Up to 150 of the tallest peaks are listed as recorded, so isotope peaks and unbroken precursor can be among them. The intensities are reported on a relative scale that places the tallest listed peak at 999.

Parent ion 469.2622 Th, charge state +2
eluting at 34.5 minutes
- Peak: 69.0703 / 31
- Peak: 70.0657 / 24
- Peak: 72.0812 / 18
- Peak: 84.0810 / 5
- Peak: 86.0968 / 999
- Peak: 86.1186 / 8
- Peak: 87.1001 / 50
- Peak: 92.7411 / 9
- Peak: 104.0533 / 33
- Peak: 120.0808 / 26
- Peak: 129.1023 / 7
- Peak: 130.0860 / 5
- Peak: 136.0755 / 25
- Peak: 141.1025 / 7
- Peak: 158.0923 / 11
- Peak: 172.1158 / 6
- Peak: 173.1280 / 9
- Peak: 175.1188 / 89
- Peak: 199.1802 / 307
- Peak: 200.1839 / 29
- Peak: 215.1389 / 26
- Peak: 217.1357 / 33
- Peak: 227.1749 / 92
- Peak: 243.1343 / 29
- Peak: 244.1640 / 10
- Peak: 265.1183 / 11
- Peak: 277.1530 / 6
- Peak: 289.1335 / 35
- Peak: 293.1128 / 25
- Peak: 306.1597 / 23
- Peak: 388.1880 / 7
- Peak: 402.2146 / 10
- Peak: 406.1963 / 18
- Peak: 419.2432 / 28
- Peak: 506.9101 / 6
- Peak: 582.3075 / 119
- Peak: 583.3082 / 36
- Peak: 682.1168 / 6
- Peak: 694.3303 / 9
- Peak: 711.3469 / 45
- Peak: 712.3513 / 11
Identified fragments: y1 +R = 175.1188 | y2 +M = 306.1597 | y3 +L = 419.2432 | y4 +Y = 582.3075 | y5 +E = 711.3469 | b2 +IL = 227.1749 | y1-NH3 = 158.0923 | y2-NH3 = 289.1335 | y3-NH3 = 402.2146 | a2 = 199.1802 | internal LE-CO = 215.1389 | internal LE = 243.1343 | internal EY-CO = 265.1183 | internal YL = 277.1530 | internal EY = 293.1128 | internal LEY-H2O = 388.1880 | internal LEY = 406.1963 | L/I immonium = 86.0968 | M immonium = 104.0533 | Y immonium = 136.0755 | L/I immonium 13C = 87.1001 | a2 13C = 200.1839 | y4 13C = 583.3082 | y5 13C = 712.3513
Proposed peptides:
1) ILEYLMR (0.99)
Formula: C43H72N10O11S
Theoretical neutral mass: 936.5103 Da
Error: -0.5 ppm
Share of listed intensity explained: 90%
Cleavages seen: 5 of 6
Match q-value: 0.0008
Observed mass: 936.510 Da

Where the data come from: Protein cleavage by trypsin. Measurements were performed with Q Exactive as the instrument.